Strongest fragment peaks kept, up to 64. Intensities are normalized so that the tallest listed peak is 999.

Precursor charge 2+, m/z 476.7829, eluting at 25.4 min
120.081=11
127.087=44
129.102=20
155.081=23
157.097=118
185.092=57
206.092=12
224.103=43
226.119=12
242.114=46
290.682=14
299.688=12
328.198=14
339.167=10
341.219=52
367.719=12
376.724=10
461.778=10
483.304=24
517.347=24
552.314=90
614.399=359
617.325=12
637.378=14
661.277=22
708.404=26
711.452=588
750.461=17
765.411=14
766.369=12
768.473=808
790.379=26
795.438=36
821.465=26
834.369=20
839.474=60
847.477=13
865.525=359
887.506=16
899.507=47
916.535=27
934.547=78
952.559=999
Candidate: SPGPPTRKL
Confidence: very strong, 99%
Could also be: none found
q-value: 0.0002; Order not fixed by the main ion series: T6-K8
Assignments:
952.56,precursor
768.47,y7
711.45,y6
614.40,y5
865.53,y8
157.10,a2
185.09,b2
242.11,b3
127.09,PG-CO internal
224.10,b3-H2O
821.47,b8
483.30,PTRK internal
517.35,y4
155.08,PG internal
750.46,y7-H2O
339.17,b4
Apparently also in the isolation window: ASSGVPNPPK [z=2] - y3 341.22, y5 552.31, y7 708.40, y8 795.44

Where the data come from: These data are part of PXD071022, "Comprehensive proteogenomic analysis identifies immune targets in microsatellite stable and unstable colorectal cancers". The sample is from Homo sapiens. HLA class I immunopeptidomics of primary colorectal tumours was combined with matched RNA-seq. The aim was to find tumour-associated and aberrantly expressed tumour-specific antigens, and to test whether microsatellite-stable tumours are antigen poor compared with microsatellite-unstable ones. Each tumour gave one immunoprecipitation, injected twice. Conditions of this sample: material: primary tumor tissue (colon); clinical group: colorectal adenocarcinoma; extract: HLA class I peptides (W6/32 immunoprecipitation). Take into account that no protease digestion was applied to these peptides. Acquired on Orbitrap Ascend.